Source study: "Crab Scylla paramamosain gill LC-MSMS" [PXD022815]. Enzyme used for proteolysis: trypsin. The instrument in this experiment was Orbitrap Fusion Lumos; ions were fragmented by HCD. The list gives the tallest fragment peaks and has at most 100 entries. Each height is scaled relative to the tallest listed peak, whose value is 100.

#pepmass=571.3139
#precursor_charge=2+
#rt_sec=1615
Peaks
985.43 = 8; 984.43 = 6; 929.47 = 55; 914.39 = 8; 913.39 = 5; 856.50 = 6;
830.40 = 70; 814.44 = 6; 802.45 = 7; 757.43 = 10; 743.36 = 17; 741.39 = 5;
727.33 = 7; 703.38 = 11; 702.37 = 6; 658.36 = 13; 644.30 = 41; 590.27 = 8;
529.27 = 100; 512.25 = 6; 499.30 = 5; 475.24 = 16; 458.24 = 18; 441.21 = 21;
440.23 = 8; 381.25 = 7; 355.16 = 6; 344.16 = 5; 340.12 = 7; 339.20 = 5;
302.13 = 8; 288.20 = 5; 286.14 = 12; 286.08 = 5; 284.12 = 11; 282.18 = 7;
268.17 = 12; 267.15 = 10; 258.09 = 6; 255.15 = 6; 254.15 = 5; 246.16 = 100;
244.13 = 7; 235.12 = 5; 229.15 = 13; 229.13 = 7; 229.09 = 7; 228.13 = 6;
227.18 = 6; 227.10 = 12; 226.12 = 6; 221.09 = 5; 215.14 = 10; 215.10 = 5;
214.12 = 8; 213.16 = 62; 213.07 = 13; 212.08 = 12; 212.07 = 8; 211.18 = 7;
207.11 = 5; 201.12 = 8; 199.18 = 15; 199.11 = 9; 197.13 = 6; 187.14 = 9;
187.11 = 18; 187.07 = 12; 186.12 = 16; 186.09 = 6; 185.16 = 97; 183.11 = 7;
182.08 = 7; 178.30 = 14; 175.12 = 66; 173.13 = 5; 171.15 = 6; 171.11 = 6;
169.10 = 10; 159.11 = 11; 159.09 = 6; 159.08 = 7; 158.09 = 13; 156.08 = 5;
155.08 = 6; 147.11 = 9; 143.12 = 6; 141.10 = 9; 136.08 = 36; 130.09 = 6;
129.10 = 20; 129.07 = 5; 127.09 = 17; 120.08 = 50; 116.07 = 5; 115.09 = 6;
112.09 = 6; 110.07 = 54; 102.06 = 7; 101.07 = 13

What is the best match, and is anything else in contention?
LVVSVDAPDAR
Probability correct: 0.99

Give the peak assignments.
mz,ion
175.12,y1
246.16,y2
458.24,y4
529.27,y5
644.30,y6
743.36,y7
830.40,y8
929.47,y9
213.16,b2
158.09,y1-NH3
229.13,y2-NH3
344.16,y3-NH3
440.23,y4-H2O
441.21,y4-NH3
512.25,y5-NH3
381.25,b4-H2O
185.16,a2
141.10,int(AP-CO)
159.08,int(DA-CO)
159.11,int(VS-CO)
169.10,int(AP)
187.07,int(DA)
187.11,int(VS)
215.10,int(VD)
284.12,int(DAP)
286.14,int(VDA)
302.13,int(SVD)
355.16,int(APDA)
112.09,immonium R-NH3